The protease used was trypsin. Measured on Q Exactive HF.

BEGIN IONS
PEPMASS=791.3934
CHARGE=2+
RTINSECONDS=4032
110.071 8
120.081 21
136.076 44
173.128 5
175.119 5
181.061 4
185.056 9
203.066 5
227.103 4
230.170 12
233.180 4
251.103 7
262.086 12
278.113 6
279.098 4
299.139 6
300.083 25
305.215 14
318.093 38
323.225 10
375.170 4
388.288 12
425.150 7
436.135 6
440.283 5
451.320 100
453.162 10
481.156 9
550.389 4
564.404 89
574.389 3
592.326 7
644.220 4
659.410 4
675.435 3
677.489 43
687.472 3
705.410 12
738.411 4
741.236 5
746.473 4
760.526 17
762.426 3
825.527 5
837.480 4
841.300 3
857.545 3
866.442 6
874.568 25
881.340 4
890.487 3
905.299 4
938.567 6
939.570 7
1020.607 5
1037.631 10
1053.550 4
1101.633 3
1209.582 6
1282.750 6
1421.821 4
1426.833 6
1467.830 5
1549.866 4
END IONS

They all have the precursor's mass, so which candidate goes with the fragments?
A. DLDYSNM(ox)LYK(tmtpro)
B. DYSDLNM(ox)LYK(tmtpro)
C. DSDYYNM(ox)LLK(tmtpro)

Answer: C, DSDYYNM(ox)LLK(tmtpro). Ion matches (b and y): 1 for A, 4 for B and 10 for C.

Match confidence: 0.99
Marked peaks: 136.076 imm. Y, 185.056 b2-H2O, 203.066 b2, 251.103 int(DY-CO), 262.086 int(NM(ox)), 278.113 int(YN), 279.098 int(DY), 300.083 b3-H2O, 305.215 intact tag, 318.093 b3, 375.170 int(NM(ox)L), 425.150 int(YNM(ox)), 451.320 y1, 453.162 a4, 481.156 b4, 564.404 y2, 644.220 b5, 677.489 y3, 741.236 b6-NH3, 760.526 y4-CH4SO, 841.300 b7-CH4SO, 874.568 y5-CH4SO, 905.299 b7, 938.567 y5, 939.570 y5 M+1, 1037.631 y6-CH4SO, 1101.633 y6